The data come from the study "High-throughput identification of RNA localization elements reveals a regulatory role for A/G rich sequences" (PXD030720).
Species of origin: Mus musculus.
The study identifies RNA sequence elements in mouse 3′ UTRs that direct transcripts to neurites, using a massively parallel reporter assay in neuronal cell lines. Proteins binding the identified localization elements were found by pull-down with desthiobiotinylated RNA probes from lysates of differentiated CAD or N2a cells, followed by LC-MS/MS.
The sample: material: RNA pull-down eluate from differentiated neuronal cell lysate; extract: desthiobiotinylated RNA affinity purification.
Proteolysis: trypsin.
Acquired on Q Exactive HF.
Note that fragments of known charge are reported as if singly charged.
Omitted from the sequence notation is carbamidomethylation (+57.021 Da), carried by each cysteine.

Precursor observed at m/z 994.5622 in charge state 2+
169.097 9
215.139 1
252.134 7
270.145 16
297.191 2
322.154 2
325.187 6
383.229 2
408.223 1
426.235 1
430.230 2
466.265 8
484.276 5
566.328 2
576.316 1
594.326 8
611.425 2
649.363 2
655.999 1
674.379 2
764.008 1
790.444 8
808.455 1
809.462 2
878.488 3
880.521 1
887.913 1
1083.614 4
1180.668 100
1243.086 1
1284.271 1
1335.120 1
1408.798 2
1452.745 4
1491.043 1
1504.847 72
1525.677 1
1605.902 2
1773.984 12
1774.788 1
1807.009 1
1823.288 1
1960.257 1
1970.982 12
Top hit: LTPATPGGLPPAAAVAAAAATAK
Estimated probability: 0.90
Matched intensity: 82%
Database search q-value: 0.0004
Source protein: Poly(U)-binding-splicing factor PUF60 (Puf60, Q3UEB3)
Position in protein: 315-337
Protein's organism: Mus musculus
Residues whose order the peaks leave open: L1-T2, P3-A4, P6-L9, P11-V15, A16-K23
Annotation:
674.379  y8
1083.614  y13
1180.668  y14 +P
1504.847  y18
1605.902  y19 +T
1773.984  y21 +PA
215.139  b2 +LT
383.229  b4 +PA
484.276  b5 +T
808.455  b9
878.488  y21-18^2+
466.265  b5-18
790.444  b9-18
169.097  internal-PA
252.134  internal-TPA-18
270.145  internal-TPA
325.187  internal-PGGL
408.223  internal-PPAAA